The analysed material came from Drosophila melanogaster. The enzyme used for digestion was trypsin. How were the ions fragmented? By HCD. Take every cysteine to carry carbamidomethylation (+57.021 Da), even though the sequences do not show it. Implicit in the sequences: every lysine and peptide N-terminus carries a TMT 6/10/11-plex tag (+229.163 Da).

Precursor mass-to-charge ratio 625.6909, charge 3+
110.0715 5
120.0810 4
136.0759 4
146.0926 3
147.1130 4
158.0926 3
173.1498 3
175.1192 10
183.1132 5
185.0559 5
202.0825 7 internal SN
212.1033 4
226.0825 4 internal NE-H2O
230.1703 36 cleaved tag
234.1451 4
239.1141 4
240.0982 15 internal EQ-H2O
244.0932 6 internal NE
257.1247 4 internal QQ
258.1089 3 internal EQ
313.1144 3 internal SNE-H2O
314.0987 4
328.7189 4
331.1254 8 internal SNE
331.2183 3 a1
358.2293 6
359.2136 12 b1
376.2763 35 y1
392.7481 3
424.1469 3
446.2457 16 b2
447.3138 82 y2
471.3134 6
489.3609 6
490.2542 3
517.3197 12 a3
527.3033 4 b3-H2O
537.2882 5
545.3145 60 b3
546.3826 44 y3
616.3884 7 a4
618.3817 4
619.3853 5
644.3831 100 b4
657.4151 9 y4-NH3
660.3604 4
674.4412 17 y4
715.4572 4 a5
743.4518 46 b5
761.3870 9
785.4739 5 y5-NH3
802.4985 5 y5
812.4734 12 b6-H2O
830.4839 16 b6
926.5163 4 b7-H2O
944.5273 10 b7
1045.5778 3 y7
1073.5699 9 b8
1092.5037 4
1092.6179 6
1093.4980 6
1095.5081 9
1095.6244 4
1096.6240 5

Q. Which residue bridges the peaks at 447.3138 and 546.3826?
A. That is a gap of 99.0688, so it matches valine (V) (residue mass 99.0684).

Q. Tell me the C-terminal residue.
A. Residue: lysine (K).

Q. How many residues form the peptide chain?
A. Peptide length = 13 residues.

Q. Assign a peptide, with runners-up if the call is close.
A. ESVVVSNEQQVAK (confident)

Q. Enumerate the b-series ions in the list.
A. b1, b2, b3, b4, b5, b6, b7 and b8.

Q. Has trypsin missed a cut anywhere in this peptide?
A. Missed cleavages: none.

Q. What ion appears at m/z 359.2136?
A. m/z 359.2136 represents b1, namely the first residue (E), charge 1+.

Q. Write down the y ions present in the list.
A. y1, y2, y3, y4, y5 and y7.